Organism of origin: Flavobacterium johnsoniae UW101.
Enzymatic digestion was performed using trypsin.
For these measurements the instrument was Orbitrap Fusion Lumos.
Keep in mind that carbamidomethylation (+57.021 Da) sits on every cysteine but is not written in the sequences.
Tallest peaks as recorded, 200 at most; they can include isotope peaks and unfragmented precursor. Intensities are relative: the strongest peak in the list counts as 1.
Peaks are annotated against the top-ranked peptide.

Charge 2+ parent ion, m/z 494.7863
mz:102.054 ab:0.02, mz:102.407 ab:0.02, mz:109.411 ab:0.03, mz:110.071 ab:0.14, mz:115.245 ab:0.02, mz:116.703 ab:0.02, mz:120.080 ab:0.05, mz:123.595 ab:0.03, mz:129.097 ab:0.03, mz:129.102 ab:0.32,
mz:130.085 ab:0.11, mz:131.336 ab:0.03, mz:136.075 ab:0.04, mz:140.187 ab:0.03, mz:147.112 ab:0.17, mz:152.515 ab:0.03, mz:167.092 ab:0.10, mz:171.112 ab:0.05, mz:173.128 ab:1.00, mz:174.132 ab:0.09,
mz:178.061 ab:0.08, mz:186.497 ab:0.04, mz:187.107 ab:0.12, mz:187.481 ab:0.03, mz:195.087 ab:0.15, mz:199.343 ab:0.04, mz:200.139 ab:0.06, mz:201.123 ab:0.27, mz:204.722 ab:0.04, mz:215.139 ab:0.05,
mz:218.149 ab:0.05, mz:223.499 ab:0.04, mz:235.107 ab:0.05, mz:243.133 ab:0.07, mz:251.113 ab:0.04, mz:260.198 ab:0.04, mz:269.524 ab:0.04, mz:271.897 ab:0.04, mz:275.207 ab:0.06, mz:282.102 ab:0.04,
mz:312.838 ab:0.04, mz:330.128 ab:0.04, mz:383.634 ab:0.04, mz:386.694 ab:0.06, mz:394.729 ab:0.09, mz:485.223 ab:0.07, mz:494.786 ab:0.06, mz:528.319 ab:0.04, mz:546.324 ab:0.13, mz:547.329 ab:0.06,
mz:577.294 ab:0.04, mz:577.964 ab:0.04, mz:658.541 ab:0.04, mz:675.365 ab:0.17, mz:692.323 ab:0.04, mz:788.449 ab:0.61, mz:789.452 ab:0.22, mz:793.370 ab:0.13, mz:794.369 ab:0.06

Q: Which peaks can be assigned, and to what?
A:
y1 +K 147.112
y2 +K 275.207
y5 +EAA 546.324
y6 +E 675.365
y7 +L 788.449
y7^2 394.729
b2 +SI 201.123
y1-18 129.102
y1-17 130.085
a2 173.128
precursor^2 494.786
internal AK 200.139
internal LE-28 215.139
internal LE 243.133
internal EEA 330.128
Imm-E 102.054
a2 isotope 174.132
y5 isotope 547.329
y7 isotope 789.452

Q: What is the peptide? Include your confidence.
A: SILEEAAKK
Estimated confidence: 98%

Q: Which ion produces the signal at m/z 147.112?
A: The signal at m/z 147.112 corresponds to y1, namely the last residue (K), charge 1+.